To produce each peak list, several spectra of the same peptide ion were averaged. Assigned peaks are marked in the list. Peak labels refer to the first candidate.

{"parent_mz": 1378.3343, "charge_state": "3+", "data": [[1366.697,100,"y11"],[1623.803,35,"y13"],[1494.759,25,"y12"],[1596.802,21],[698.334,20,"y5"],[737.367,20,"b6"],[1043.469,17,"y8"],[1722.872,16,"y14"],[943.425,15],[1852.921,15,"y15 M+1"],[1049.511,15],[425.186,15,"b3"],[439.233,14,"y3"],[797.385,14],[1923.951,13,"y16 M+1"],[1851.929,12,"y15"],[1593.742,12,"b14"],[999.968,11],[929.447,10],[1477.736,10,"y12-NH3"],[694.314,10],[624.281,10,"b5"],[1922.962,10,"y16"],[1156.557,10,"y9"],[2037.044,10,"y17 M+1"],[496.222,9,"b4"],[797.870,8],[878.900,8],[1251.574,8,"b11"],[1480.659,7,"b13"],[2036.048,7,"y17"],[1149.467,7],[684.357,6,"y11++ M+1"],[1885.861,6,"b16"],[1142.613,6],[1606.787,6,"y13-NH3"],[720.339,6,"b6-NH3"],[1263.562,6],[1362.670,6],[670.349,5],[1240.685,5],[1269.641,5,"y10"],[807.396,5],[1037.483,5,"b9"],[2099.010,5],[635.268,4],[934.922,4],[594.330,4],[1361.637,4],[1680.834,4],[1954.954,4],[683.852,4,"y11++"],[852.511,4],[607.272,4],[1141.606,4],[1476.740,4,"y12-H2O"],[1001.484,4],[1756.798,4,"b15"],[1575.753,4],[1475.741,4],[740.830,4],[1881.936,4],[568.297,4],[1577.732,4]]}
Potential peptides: {"NYFAQLN(+0.98)GQDVNDLYELVLAEVEQPLLDMVMQYTR": "99%"}
Modified residues: deamidation on N7 | Elemental formula: C184H282N44O60S2 | Matched intensity: 66% | From protein: DNA-binding protein Fis (fis, P0A6R3) | Residues: 37-71

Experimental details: Derived from Escherichia coli. How were the ions fragmented? By HCD.